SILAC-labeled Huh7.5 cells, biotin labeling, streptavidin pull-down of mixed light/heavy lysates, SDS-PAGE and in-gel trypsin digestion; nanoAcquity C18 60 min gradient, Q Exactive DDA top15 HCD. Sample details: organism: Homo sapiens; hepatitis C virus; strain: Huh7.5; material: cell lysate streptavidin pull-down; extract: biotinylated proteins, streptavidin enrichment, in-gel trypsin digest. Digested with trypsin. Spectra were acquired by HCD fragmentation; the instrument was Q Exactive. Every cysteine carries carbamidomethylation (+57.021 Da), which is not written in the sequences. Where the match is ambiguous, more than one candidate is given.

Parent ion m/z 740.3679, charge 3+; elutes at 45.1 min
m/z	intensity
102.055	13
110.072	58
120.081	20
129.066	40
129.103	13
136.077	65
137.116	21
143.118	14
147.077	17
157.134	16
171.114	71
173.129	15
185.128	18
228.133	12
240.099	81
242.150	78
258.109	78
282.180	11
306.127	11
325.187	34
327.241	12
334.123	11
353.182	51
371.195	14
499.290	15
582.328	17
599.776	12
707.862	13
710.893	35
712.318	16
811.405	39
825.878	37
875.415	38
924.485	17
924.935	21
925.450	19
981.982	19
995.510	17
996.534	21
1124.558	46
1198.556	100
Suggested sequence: EQIVVDLSHPGVSEDDQVSR(+10.01)
Match probability: 0.90
Modified residues: a heavy SILAC label on R20 | Formula: C86[13C]6H149N23[15N]4O36 | Precursor error: +3.5 ppm | Share of listed intensity explained: 51% | Bond coverage: 8 of 19 | Protein: UDP-glucose 6-dehydrogenase (UGDH, O60701) | Position in protein: 374-393 | Measured neutral mass: 2218.082 Da
Peak identities:
a1	102.055
Imm-H	110.072
y1	185.128
internal QV	228.133
b2-H2O	240.099
internal QI	242.150
b2	258.109
b3-H2O	353.182
b3	371.195
y4	499.290
y11++	599.776
y6-NH3	712.318
y15++	825.878
y16++	875.415
b17++	924.935
y11	1198.556